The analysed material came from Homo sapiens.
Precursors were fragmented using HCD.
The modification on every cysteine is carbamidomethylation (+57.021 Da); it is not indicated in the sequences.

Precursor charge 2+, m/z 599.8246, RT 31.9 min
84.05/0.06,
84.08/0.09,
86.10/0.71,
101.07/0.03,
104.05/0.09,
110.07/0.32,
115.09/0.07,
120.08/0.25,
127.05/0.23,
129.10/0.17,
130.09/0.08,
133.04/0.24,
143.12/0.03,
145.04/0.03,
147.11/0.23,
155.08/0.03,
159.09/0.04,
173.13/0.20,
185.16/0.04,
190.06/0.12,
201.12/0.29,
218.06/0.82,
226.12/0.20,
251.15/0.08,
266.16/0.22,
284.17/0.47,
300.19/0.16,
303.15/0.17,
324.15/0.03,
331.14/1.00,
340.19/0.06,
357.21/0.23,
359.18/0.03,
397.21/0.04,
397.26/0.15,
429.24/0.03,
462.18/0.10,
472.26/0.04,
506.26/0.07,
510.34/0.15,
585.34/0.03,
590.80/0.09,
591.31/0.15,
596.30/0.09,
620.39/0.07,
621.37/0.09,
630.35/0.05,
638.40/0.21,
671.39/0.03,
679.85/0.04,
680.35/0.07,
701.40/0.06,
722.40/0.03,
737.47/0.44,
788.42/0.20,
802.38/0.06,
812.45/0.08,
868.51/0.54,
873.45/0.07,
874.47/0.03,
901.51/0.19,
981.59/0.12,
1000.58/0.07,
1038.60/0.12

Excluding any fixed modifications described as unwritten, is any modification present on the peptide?
No, nothing to report.

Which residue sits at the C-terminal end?
Lysine (K).

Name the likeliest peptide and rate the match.
#1 CGLMVQLLHK (very strong)

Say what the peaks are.
331.14 [b_3]; 218.06 [b_2]; 86.10 [imm(L/I)]; 868.51 [y_7]; 284.17 [y_2]; 737.47 [y_6]; 110.07 [imm(H)]; 133.04 [a_1]; 147.11 [y_1]; 266.16 [y_2-18]; 638.40 [y_5]; 303.15 [a_3]; 129.10 [y_1-18]; 510.34 [y_4]; 591.31 [prec-17^2]; 397.26 [y_3]; 190.06 [a_2]; 981.59 [y_8]; 462.18 [b_4]; 621.37 [y_5-17]; 84.08 [imm(K-17)]; 104.05 [imm(M)]; 130.09 [y_1-17]; 251.15 [int. LH]; 84.05 [imm(Q-17)]; 472.26 [int. LMVQ]; 101.07 [imm(Q)]; 359.18 [int. MVQ]